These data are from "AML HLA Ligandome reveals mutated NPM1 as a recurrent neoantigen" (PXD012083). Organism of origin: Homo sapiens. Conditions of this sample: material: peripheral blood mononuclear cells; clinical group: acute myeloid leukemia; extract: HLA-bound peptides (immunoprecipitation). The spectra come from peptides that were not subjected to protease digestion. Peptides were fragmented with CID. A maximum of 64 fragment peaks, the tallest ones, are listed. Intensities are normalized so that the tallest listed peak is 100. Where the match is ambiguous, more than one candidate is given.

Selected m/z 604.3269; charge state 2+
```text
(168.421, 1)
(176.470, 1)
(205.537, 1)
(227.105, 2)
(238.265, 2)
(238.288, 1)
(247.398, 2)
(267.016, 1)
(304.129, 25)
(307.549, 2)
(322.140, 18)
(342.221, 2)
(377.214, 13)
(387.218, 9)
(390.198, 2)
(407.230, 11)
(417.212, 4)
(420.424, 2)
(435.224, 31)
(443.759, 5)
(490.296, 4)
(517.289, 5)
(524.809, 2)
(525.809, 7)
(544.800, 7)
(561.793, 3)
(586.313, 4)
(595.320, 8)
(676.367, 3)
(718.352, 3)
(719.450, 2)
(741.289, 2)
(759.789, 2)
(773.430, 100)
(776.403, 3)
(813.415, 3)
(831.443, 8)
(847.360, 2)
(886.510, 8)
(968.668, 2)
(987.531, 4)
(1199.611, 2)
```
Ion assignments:
* 377.214 = y3
* 490.296 = y4
* 676.367 = y5
* 773.430 = y6
* 387.218 = y6++
* 886.510 = y7
* 443.759 = y7++
* 517.289 = y8++
* 322.140 = b3
* 435.224 = b4
* 718.352 = b6
* 831.443 = b7
* 987.531 = b8
* 544.800 = b9++
* 304.129 = b3-H2O
* 417.212 = b4-H2O
* 813.415 = b7-H2O
* 407.230 = a4
* 595.320 = precursor-H2O++
Sequence: SSFLPWIRTT (0.99)
Formula: C57H86N14O15
Bond coverage: 8 of 9
Order not shown by the fragments: none